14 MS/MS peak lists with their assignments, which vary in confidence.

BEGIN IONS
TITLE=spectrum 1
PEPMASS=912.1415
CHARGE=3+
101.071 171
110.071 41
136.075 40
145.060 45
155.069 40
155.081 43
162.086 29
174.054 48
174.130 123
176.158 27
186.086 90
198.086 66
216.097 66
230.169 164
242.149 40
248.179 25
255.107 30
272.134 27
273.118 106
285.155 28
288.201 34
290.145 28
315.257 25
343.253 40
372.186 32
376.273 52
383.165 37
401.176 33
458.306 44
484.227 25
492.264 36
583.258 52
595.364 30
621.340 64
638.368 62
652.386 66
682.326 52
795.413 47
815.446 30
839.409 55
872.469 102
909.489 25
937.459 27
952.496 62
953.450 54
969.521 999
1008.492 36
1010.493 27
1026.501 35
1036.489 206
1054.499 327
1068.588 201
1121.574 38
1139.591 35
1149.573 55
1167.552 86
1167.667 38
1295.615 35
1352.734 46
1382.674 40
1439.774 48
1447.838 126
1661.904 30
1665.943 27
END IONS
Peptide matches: no confident match
Precursor neutral mass: 2733.403 Da

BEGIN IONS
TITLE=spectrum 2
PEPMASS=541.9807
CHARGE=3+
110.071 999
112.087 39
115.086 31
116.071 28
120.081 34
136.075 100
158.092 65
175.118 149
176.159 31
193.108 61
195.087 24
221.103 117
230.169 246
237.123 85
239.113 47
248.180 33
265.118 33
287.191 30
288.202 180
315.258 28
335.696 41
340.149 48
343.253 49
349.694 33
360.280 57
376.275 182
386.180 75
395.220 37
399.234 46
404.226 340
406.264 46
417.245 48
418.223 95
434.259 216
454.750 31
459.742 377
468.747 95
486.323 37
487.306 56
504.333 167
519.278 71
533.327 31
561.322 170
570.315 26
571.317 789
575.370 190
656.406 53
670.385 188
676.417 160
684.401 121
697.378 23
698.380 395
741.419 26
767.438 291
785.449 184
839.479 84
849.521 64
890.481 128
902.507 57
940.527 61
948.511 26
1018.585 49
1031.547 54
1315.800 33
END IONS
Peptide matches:
1. [+229.1629]-GFHITYTAQK[+229.1629]: 99%
Mods: a TMT 6/10/11-plex tag on the N-terminus and a TMT 6/10/11-plex tag on K10
Formula: C70[13C]8H120N16[15N]2O19
Protein: Fz1-like protein (A0A1Q1N9P7)
Taxon: Nematostella vectensis
Precursor neutral mass: 1622.920 Da
Order not fixed by the main ion series: none
Assignments:
110.071: Imm-H
571.317: b3
767.438: b5-18
230.169: whole tag
434.259: b2
575.370: y3
785.449: b5
376.275: y1
504.333: y2
676.417: y4
684.401: b4
136.075: Imm-Y
237.123: internal TY-28
839.479: y5
940.527: y6
487.306: y2-17
1031.547: b7-18
656.406: a4
406.264: a2
486.323: y2-18
120.081: Imm-F
265.118: internal TY
287.191: b1
948.511: b6

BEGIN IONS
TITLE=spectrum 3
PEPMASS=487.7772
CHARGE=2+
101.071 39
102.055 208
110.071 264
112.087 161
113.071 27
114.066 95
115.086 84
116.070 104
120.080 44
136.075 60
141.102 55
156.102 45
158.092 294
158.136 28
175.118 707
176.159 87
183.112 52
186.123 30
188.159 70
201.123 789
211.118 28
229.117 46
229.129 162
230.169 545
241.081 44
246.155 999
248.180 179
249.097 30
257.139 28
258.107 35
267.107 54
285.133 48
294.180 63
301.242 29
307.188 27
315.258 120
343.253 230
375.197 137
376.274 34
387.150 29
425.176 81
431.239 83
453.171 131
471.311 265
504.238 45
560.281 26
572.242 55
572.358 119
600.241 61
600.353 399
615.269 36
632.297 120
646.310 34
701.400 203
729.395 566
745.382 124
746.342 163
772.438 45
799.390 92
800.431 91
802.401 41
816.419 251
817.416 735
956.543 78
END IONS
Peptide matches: no reliable match
Precursor neutral mass: 973.540 Da

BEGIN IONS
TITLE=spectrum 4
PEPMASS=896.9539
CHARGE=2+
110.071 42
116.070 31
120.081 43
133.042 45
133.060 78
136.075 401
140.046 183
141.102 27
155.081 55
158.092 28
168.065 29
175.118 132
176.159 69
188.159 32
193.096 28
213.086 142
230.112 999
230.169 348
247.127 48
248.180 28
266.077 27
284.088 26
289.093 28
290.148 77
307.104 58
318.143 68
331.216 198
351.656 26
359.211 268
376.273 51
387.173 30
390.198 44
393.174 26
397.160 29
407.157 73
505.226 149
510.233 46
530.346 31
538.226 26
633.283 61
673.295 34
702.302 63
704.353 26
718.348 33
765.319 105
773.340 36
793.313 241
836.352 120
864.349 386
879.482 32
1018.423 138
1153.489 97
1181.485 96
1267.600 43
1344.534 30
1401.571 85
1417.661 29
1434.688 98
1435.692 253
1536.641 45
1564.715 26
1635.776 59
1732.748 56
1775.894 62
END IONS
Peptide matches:
1. [+229.1629]-EPAGNQETSSLFQR: 30%
Precursor neutral mass: 1791.893 Da
Assignments:
230.169: whole tag
359.211: b1
331.216: a1
175.118: y1
1434.688: y13
120.081: Imm-F
1417.661: y13-17
158.092: y1-17

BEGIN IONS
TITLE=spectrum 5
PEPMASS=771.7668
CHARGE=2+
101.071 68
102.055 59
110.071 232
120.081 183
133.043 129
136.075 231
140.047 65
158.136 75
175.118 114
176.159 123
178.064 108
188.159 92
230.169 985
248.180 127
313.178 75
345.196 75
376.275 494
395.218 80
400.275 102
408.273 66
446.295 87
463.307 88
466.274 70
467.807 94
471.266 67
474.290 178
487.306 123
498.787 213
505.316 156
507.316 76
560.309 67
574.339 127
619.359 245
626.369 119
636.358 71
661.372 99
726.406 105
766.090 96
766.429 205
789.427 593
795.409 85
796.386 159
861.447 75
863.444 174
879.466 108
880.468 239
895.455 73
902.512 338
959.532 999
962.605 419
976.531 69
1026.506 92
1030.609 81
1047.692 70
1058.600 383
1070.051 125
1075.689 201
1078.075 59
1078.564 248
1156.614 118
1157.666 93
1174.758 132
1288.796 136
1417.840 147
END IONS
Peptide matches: no peptide assigned
Precursor neutral mass: 1541.519 Da

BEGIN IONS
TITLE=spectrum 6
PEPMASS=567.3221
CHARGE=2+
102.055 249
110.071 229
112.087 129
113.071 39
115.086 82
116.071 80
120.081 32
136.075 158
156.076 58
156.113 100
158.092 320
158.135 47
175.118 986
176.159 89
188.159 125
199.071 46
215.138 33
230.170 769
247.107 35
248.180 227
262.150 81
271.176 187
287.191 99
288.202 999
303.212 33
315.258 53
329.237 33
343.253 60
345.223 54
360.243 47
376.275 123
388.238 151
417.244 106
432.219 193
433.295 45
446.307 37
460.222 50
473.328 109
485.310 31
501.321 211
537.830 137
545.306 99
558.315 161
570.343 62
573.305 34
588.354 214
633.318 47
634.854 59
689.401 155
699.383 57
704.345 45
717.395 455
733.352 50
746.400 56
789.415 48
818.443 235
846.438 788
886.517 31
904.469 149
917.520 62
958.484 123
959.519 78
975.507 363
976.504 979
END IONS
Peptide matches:
1. [+229.1629]-GTLSEELR: 95%
Mods: a TMT 6/10/11-plex tag on the N-terminus
Formula: C45[13C]4H85N12[15N]O17
Protein: OTU domain-containing protein (NEMVEDRAFT_v1g241896, A7S029)
Taxon: Nematostella vectensis
Precursor neutral mass: 1132.630 Da
Order not fixed by the main ion series: none
Assignments:
288.202: y2
175.118: y1
846.438: b6
230.170: whole tag
717.395: b5
158.092: y1-17
102.055: Imm-E
818.443: a6
588.354: b4
501.321: b3
271.176: y2-17
558.315: prec-18^2+
689.401: a5
388.238: b2
112.087: Imm-R-17
473.328: a3
417.244: y3
287.191: b1
959.519: b7
570.343: b4-18
699.383: b5-18
746.400: y6
360.243: a2
633.318: y5
215.138: internal TL

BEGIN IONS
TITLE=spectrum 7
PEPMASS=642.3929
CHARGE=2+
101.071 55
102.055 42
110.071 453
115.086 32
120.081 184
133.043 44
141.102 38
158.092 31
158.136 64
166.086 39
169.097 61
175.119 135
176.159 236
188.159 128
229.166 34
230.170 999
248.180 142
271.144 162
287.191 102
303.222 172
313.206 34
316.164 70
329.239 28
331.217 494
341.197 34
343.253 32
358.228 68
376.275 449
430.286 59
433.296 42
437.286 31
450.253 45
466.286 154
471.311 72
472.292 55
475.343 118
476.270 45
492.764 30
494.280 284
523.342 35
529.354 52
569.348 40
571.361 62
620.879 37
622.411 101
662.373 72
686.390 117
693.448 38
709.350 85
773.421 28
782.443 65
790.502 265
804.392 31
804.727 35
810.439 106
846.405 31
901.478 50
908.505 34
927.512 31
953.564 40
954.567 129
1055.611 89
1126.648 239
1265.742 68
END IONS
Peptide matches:
1. [+229.1629]-TYPAFVK[+229.1629]: 95%
Mods: a TMT 6/10/11-plex tag on the N-terminus and a TMT 6/10/11-plex tag on K7
Formula: C57[13C]8H100N10[15N]2O14
Protein: Nucleolar protein 14 (NEMVEDRAFT_v1g178433, A7RIL8)
Taxon: Nematostella vectensis
Precursor neutral mass: 1282.771 Da
Order not fixed by the main ion series: none
Assignments:
230.170: whole tag
331.217: b1
376.275: y1
494.280: b2
790.502: y5
120.081: Imm-F
303.222: a1
466.286: a2
475.343: y2
622.411: y3
662.373: b4
316.164: internal PAF
476.270: b2-18
953.564: y6
693.448: y4
908.505: b6

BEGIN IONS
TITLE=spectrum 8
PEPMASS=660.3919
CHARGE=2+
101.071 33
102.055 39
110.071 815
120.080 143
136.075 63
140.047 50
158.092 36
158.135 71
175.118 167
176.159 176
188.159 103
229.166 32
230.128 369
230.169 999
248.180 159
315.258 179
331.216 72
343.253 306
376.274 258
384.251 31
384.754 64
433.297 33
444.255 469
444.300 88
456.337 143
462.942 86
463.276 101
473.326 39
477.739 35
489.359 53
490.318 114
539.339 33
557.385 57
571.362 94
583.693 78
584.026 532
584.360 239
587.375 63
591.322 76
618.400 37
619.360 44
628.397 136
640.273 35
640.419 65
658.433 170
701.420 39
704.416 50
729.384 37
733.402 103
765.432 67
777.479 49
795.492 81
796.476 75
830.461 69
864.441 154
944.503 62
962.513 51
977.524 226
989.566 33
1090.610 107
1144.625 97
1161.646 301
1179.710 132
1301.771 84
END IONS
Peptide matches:
1. [+229.1629]-ILMNENK[+229.1629]: 90%
Mods: a TMT 6/10/11-plex tag on the N-terminus and a TMT 6/10/11-plex tag on K7
Formula: C52[13C]8H104N12[15N]2O16S
Precursor neutral mass: 1318.769 Da
Order not fixed by the main ion series: none
Assignments:
230.169: whole tag
343.253: b1
376.274: y1
977.524: y6
315.258: a1
864.441: y5
456.337: b2
490.318: y2
733.402: y4
830.461: b5
587.375: b3
944.503: b6
619.360: y3
701.420: b4
102.055: Imm-E

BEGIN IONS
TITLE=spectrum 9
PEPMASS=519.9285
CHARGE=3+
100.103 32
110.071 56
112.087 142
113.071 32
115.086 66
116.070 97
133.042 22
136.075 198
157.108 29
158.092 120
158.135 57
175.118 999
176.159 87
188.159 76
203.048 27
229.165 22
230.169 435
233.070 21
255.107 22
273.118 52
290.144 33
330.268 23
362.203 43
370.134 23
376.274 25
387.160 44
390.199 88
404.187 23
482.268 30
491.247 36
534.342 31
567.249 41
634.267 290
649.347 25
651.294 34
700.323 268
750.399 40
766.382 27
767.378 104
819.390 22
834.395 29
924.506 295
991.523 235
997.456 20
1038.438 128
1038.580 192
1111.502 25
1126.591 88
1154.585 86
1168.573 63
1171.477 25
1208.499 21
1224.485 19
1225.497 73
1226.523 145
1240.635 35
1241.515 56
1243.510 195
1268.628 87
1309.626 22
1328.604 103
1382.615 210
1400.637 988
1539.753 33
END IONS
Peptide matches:
1. [+229.1629]-C[+57.0215]EDK[+229.1629]YNDR: 95%
Mods: a TMT 6/10/11-plex tag on the N-terminus, carbamidomethylation on C1 and a TMT 6/10/11-plex tag on K4
Formula: C59[13C]8H106N16[15N]2O22S
Protein: Protein kinase C and casein kinase substrate in neurons protein 1 (NEMVEDRAFT_v1g229120, A7S0K6)
Taxon: Nematostella vectensis
Precursor neutral mass: 1556.764 Da
Order not fixed by the main ion series: E2-D3
Assignments:
175.118: y1
230.169: whole tag
924.506: y5
634.267: b3
991.523: b4
136.075: Imm-Y
112.087: Imm-R-17
158.092: y1-17
1126.591: a5
390.199: b1
1268.628: b6
1154.585: b5
1168.573: y7
273.118: y2-17
387.160: y3-17
362.203: a1
567.249: y4
750.399: internal DK[+229.1629]YN
491.247: a2
1240.635: a6
290.144: y2
157.108: y1-18
404.187: y3
133.042: Imm-C(cam)

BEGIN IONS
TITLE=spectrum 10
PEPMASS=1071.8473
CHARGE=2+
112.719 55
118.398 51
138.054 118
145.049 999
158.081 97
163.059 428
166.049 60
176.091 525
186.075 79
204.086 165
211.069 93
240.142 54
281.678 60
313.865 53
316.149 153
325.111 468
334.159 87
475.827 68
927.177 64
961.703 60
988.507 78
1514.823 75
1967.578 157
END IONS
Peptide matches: not identified
Precursor neutral mass: 2141.680 Da

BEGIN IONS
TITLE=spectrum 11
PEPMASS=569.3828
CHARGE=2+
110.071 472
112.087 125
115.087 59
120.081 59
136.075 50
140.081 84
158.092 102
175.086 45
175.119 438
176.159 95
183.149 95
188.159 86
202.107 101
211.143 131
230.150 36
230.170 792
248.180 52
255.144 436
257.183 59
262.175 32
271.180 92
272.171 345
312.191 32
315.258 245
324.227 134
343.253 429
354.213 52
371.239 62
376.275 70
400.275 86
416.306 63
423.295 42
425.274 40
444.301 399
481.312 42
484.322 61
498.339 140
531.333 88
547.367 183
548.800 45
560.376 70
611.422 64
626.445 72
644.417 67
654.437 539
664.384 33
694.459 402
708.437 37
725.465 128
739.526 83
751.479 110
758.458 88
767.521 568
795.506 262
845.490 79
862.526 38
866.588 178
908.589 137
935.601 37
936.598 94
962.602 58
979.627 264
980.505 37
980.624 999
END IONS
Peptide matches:
1. [+229.1629]-LTPIIVPR: 90%
Mods: a TMT 6/10/11-plex tag on the N-terminus
Formula: C51[13C]4H97N12[15N]O12
Protein: ubiquitinyl hydrolase 1 (NEMVEDRAFT_v1g179827, A7RMM7)
Taxon: Nematostella vectensis
Precursor neutral mass: 1136.751 Da
Order not fixed by the main ion series: P3-I4
Assignments:
230.170: whole tag
767.521: b5
654.437: b4
175.119: y1
255.144: y2-17
343.253: b1
694.459: y6
444.301: b2
272.171: y2
795.506: y7
315.258: a1
866.588: b6
324.227: internal PII
211.143: internal PI
112.087: Imm-R-17
158.092: y1-17
183.149: internal PI-28
739.526: a5
626.445: a4
560.376: prec-18^2+
416.306: a2
371.239: y3
484.322: y4
354.213: y3-17
423.295: internal PIIV
425.274: internal TPII
312.191: internal TPI

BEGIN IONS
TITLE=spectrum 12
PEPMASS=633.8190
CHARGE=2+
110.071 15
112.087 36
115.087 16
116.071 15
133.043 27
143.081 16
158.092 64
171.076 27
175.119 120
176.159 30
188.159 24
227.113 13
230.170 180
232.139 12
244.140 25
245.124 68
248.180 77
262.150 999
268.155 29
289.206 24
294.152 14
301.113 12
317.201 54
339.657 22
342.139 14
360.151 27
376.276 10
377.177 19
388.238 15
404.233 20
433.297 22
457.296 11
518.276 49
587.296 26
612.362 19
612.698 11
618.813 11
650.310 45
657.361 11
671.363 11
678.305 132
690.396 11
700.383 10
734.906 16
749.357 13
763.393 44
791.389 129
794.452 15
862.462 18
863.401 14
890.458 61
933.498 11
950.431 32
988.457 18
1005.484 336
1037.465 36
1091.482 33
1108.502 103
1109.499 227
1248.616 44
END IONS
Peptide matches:
1. [+229.1629]-SSNC[+57.0215]LVDSR: 98%
Mods: a TMT 6/10/11-plex tag on the N-terminus and carbamidomethylation on C4
Formula: C47[13C]4H88N15[15N]O19S
Precursor neutral mass: 1265.623 Da
Order not fixed by the main ion series: none
Assignments:
262.150: y2
1005.484: b7
230.170: whole tag
678.305: b4
791.389: b5
175.119: y1
245.124: y2-17
158.092: y1-17
890.458: b6
317.201: b1
518.276: b3
650.310: a4
763.393: a5
112.087: Imm-R-17
950.431: y8
360.151: y3-17
133.043: Imm-C(cam)
244.140: y2-18
289.206: a1
404.233: b2
377.177: y3
988.457: b7-17
862.462: a6
863.401: y7
749.357: y6

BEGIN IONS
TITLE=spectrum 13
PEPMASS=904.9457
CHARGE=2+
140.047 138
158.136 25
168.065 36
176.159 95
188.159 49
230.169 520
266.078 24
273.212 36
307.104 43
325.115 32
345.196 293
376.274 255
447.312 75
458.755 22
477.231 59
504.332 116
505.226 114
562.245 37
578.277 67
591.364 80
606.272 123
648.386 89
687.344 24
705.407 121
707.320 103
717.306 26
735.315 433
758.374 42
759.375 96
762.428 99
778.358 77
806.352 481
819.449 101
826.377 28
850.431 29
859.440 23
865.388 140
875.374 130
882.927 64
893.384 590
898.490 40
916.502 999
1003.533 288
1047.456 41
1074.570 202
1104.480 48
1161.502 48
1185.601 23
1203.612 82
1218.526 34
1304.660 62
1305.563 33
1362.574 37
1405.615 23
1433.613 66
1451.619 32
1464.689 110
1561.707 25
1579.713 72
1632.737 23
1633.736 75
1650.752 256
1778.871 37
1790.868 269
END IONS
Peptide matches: not identified
Precursor neutral mass: 1807.877 Da

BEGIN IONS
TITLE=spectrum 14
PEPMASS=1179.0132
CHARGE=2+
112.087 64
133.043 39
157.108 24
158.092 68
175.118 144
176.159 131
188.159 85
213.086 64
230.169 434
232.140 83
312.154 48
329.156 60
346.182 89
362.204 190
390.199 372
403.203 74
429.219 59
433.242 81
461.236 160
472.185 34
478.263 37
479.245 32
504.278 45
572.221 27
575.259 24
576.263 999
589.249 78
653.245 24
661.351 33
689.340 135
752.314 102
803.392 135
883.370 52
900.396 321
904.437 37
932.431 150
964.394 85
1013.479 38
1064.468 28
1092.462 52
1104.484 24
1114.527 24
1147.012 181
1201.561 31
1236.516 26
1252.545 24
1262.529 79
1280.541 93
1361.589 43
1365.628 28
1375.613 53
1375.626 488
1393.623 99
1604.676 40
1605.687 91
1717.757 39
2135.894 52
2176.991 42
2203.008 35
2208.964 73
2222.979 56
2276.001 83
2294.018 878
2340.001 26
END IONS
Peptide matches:
1. [+229.1629]-C[+57.0215]ADINEC[+57.0215]STIPDVC[+57.0215]M[+15.9949]NGR: 99%
Mods: a TMT 6/10/11-plex tag on the N-terminus, carbamidomethylation on C1, carbamidomethylation on C7, carbamidomethylation on C14 and oxidation on M15
Formula: C89[13C]4H154N27[15N]O35S4
Precursor neutral mass: 2356.012 Da
Order not fixed by the main ion series: S8-T9, P11-D12, C14-M15
Assignments:
576.263: b3
230.169: whole tag
390.199: b1
900.396: y8-64
362.204: a1
1147.012: prec-64^2+
461.236: b2
932.431: b6
175.118: y1
689.340: b4
803.392: b5
752.314: y6
1393.623: b10
1280.541: b9
346.182: y3
964.394: y8
232.140: y2
433.242: a2
1262.529: b9-18
589.249: y5-64
158.092: y1-17
112.087: Imm-R-17
213.086: internal PD
329.156: y3-17
429.219: y4-64
1375.613: b10-18
1092.462: b7
312.154: internal PDV
1361.589: y12-64
1604.676: y14-64
1717.757: y15-64
133.043: Imm-C(cam)
1013.479: y9-64
904.437: a6
472.185: internal PDVC[+57.0215]
661.351: a4
1201.561: y11-64
1064.468: a7
1365.628: a10
653.245: y5
1252.545: a9
157.108: y1-18
1114.527: y10-64

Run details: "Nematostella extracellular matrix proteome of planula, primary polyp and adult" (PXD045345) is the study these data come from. Biological source: Nematostella vectensis. Protease: trypsin. Acquired on Q Exactive.